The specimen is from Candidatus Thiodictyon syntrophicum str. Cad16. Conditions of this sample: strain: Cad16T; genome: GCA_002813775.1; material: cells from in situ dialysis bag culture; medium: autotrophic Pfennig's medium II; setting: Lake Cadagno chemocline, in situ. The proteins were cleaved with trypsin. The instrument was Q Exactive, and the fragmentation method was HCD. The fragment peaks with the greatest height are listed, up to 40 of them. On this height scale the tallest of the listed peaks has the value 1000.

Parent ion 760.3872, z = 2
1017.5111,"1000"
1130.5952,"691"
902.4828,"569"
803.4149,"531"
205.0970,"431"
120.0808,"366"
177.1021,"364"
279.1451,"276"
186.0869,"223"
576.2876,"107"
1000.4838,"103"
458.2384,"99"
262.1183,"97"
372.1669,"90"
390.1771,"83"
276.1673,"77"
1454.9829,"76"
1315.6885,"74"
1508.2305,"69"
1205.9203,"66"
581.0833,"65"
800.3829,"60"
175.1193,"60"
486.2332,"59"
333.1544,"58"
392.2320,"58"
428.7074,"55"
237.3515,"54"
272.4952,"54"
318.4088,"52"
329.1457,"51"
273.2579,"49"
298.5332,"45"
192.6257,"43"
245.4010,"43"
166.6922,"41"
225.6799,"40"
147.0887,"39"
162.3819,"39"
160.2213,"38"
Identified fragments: y1 (175.1193), y2 (276.1673), y4 (576.2876), y6 (803.4149), y7 (902.4828), y8 (1017.5111), y9 (1130.5952), b2 (205.0970), b3 (262.1183), b4 (390.1771), y8-NH3 (1000.4838), b4-H2O (372.1669), b5-NH3 (486.2332), a2 (177.1021), int. GQ (186.0869), int. DVN (329.1457), int. FGQ (333.1544), imm F (120.0808)
First choice: GFGQIDVNLNWTR - almost certain, 99%
Mods: none
Monoisotopic mass: 1518.7579 Da
Precursor error: +1.3 ppm
Share of listed intensity explained: 78%